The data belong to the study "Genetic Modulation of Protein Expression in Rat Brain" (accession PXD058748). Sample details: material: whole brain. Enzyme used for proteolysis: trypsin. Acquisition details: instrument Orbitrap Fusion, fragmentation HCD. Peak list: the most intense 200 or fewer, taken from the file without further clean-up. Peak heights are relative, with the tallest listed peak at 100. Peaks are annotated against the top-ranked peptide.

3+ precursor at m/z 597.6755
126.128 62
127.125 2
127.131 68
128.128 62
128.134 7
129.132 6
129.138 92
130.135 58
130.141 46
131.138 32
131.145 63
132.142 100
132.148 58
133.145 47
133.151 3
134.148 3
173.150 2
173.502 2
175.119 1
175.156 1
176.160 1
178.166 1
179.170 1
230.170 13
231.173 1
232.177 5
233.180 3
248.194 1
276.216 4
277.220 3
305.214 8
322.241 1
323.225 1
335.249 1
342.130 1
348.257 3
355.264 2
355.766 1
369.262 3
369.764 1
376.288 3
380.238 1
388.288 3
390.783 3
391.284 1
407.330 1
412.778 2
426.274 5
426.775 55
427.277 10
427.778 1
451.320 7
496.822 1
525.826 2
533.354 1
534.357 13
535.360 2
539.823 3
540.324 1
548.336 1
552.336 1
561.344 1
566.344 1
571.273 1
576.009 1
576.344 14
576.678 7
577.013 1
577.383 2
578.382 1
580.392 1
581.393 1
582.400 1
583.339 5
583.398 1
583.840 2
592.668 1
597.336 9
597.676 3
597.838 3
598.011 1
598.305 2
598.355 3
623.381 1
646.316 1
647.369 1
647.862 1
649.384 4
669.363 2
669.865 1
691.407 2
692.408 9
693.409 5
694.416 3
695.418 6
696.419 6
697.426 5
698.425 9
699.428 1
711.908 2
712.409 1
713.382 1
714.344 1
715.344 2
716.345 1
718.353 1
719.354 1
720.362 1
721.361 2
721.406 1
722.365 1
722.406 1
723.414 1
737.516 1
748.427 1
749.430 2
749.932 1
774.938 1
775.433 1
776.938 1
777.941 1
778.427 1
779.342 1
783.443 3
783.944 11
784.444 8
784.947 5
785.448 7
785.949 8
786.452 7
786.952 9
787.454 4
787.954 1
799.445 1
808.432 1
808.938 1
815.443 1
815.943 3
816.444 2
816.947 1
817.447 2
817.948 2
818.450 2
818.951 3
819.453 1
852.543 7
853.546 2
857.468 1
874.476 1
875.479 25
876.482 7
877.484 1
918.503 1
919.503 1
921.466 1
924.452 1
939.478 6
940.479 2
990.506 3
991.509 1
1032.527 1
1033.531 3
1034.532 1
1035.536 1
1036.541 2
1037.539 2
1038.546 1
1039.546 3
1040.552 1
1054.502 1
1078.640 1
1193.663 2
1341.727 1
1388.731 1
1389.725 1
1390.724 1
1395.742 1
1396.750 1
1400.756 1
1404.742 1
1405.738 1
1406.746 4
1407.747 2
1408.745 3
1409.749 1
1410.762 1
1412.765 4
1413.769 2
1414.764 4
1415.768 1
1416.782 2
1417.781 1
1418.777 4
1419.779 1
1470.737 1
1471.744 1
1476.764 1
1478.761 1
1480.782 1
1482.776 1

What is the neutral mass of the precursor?
By the relation M = (m/z − 1.00728) × 3, M is 1790.005 Da.

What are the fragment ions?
[(451.320, "y1 +K(+304.21)"), (713.382, "y3 +DM(+15.99)"), (939.478, "y5 +PE"), (1054.502, "y6 +D"), (737.516, "b1 +(+304.21)-K(+304.21)"), (369.262, "b1(2+)"), (852.543, "b2 +D"), (426.775, "b2(2+)"), (1078.640, "b4 +PE"), (539.823, "b4(2+)"), (1193.663, "b5 +D"), (534.357, "y2-CH4SO"), (649.384, "y3-CH4SO"), (778.427, "y4-CH4SO"), (875.479, "y5-CH4SO"), (921.466, "y5-H2O"), (990.506, "y6-CH4SO"), (576.344, "prec-CH4SO(3+)"), (597.676, "prec(3+)"), (342.130, "internal DPE"), (305.214, "intact tag"), (126.128, "tag reporter"), (127.125, "tag reporter"), (127.131, "tag reporter"), (128.128, "tag reporter"), (128.134, "tag reporter"), (129.132, "tag reporter"), (129.138, "tag reporter"), (130.135, "tag reporter"), (130.141, "tag reporter"), (131.138, "tag reporter"), (131.145, "tag reporter"), (132.142, "tag reporter"), (132.148, "tag reporter"), (133.145, "tag reporter"), (133.151, "tag reporter"), (134.148, "tag reporter"), (369.764, "b1(2+) isotope"), (427.277, "b2(2+) isotope"), (427.778, "b2(2+) 2nd isotope"), (535.360, "y2-CH4SO isotope"), (540.324, "b4(2+) isotope"), (576.678, "prec-CH4SO(3+) isotope"), (577.013, "prec-CH4SO(3+) 2nd isotope"), (598.011, "prec(3+) isotope"), (853.546, "b2 isotope"), (876.482, "y5-CH4SO isotope"), (877.484, "y5-CH4SO 2nd isotope"), (940.479, "y5 isotope"), (991.509, "y6-CH4SO isotope")]

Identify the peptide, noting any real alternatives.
{"(+304.21)-K(+304.21)DPEDM(+15.99)K(+304.21)": "secure"}

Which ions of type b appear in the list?
b1, b2, b4 and b5.

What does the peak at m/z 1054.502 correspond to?
m/z: 1054.502 | Ion: y6 | Description: the last 6 residues (DPEDMK), charge 1+

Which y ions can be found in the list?
y1, y3, y5 and y6.